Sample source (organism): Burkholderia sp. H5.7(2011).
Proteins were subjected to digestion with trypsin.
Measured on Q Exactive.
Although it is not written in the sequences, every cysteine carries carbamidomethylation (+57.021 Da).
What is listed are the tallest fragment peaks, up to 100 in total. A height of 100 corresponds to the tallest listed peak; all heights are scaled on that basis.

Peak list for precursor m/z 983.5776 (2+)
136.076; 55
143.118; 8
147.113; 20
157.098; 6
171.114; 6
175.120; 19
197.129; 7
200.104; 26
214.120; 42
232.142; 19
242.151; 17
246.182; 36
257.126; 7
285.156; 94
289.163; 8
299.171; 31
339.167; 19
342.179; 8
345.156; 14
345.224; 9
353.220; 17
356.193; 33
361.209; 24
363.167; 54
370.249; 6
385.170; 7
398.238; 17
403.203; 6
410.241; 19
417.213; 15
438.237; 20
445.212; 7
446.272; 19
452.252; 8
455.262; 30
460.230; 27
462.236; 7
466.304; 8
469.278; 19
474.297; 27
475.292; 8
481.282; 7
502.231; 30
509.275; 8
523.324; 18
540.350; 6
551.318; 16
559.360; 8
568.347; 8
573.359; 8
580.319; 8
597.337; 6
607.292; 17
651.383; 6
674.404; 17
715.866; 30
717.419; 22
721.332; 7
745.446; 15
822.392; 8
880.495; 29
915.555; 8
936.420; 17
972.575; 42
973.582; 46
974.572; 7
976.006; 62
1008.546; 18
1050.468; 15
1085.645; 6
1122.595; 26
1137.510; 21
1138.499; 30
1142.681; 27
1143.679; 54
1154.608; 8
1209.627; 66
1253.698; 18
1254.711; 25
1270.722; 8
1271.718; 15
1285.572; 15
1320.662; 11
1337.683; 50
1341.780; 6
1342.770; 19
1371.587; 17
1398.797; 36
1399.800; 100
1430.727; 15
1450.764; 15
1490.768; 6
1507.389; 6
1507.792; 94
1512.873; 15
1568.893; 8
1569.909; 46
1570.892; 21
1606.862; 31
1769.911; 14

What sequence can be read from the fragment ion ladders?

Since the precursor at m/z 983.5776 has charge 2+, its neutral mass is 1965.141 Da.

y ladder from the C-terminus, baseline water + proton = 19.018:
y1 147.113: +128.095 = K
y2 246.182: +99.069 = V
y3 361.209: +115.027 = D
y4 474.297: +113.088 = L/I
y5 573.359: +99.062 = V
y6 674.404: +101.045 = T
y7 745.446: +71.042 = A
y9 915.555: +170.109 = a gap, perhaps A + V, or G + L/I
y10 972.575: +57.020 = G
y11 1085.645: +113.070 = L/I
y12 1142.681: +57.036 = G
y13 1270.722: +128.041 = Q
y? 1398.797: +128.075 = a gap, perhaps K, or Q, or A + G
y? 1568.893: +170.096 = a gap, perhaps A + V, or G + L/I
The whole peptide (MH+) lies 397.25 above the last y ion, matching an open gap

Series: b; read from: N-terminus; start: a proton (1.007):
b2 214.120: +213.113 = a gap, perhaps G + R, or N + V
b3 285.156: +71.036 = A
b4 398.238: +113.082 = L/I
b5 455.262: +57.024 = G
b6 568.347: +113.085 = L/I

What the steps support is {213.113}ALGL{128.075}QGLG{170.109}ATVLDVK; they leave the rest open. L stands for leucine or isoleucine, which have the same mass.

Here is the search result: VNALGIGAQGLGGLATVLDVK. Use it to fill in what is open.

213.113 = VN (calculated 213.111)
128.075 = GA (calculated 128.059)
170.109 = GL (calculated 170.106)
Whole peptide: calculated 1965.126 Da, measured 1965.141.

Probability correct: 99%
What each peak is:
  147.113 y1
  214.120 b2
  242.151 int ALG
  246.182 y2
  257.126 int GAQ
  285.156 b3
  299.171 int NAL
  356.193 int NALG
  361.209 y3
  398.238 b4
  438.237 b5-NH3
  455.262 b5
  474.297 y4
  540.350 a6
  551.318 b6-NH3
  568.347 b6
  573.359 y5
  674.404 y6
  745.446 y7
  915.555 y9
  972.575 y10
  973.582 y10 isotope
  974.572 prec-H2O++
  1085.645 y11
  1142.681 y12
  1253.698 y13-NH3
  1254.711 y13-NH3 isotope
  1270.722 y13
  1341.780 y14
  1398.797 y15
  1568.893 y17